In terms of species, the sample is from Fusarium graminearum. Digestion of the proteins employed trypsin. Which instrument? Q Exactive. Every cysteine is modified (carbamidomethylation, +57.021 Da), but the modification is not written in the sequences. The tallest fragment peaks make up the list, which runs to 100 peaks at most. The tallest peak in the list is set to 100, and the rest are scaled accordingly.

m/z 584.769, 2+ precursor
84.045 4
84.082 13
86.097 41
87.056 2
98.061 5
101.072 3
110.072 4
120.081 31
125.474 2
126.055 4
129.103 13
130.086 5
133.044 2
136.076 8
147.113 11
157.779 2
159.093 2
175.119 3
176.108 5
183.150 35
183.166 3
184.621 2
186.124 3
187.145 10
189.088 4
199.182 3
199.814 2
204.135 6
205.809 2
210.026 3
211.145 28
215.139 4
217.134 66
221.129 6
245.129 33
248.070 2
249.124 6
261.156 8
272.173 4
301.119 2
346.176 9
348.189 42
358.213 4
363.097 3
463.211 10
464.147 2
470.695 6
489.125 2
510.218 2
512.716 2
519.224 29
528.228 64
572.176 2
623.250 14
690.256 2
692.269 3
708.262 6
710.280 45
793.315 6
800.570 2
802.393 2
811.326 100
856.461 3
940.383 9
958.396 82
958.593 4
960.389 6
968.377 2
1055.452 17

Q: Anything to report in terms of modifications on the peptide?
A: No, nothing to report.

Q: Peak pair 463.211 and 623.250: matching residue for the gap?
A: For a gap of 160.039, the match is cysteine (C) with carbamidomethylation, with residue mass 160.031.

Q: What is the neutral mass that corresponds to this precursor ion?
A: With 1.00728 as the proton mass, (m/z − 1.00728) × 2 = 1167.523 Da.

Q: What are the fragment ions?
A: 147.113 [y1+]; 204.135 [y2+]; 261.156 [y3+]; 348.189 [y4+]; 463.211 [y5+]; 623.250 [y6+]; 710.280 [y7+]; 811.326 [y8+]; 958.396 [y9+]; 1055.452 [y10+]; 528.228 [y10++]; 211.145 [b2+]; 358.213 [b3+]; 129.103 [y1-H2O+]; 130.086 [y1-NH3+]; 186.124 [y2-H2O+]; 692.269 [y7-H2O+]; 793.315 [y8-H2O+]; 940.383 [y9-H2O+]; 470.695 [y9-H2O++]; 519.224 [y10-H2O++]; 183.150 [a2+]; 189.088 [internal TS]; 217.134 [internal PF-CO]; 221.129 [internal FT-CO]; 245.129 [internal PF]; 248.070 [internal SC]; 249.124 [internal FT]; 346.176 [internal PFT]; 363.097 [internal SCD]; 464.147 [internal TSCD]; 84.082 [Imm-K-NH3]; 86.097 [Imm-L/I]; 120.081 [Imm-F]; 133.044 [Imm-C(cam)]

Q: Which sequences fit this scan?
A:
#1 LPFTSCDSGGK (almost certain)

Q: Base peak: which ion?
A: That peak, m/z 811.326, is y8+: the last 8 residues (TSCDSGGK), charge 1+.

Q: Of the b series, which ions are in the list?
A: b2 and b3.

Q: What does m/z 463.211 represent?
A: Assignment for m/z 463.211: y5+, i.e. the last 5 residues (DSGGK), charge 1+.

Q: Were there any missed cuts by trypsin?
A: Zero missed sites.